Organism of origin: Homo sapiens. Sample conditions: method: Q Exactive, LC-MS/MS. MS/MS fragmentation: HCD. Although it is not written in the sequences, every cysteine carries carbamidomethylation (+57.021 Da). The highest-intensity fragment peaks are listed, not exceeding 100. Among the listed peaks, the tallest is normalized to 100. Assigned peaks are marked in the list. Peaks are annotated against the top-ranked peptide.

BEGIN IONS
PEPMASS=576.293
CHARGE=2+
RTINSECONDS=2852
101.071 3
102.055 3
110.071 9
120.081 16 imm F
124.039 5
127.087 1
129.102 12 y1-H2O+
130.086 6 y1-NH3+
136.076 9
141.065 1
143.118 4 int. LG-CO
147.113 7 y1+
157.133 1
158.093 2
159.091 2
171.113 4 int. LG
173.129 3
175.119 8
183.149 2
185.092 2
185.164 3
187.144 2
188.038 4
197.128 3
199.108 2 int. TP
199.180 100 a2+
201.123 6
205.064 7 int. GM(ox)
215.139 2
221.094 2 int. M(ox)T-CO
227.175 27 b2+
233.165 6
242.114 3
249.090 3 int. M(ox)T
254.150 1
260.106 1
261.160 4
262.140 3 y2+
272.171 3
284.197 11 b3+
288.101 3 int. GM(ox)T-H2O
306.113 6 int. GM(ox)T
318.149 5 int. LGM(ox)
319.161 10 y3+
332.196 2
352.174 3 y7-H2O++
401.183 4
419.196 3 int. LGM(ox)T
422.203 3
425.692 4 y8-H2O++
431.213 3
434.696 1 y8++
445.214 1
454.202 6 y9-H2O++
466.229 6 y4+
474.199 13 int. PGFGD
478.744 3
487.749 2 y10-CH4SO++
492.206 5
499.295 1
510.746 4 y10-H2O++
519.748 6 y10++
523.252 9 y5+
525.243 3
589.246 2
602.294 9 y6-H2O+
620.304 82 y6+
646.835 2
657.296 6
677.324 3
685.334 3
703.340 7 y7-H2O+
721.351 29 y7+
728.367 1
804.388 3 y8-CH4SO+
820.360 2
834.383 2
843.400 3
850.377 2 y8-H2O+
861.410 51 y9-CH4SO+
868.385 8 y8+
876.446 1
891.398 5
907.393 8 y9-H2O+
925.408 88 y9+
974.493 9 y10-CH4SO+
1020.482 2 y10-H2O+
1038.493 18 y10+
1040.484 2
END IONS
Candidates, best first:
  ILGM(ox)TPGFGDK (almost certain, 99%)
Chemical formula: C51H82N12O16S; Bonds covered: 10 of 10; Organism: Homo sapiens; Neutral mass: 1150.571 Da; Order taken from the database: none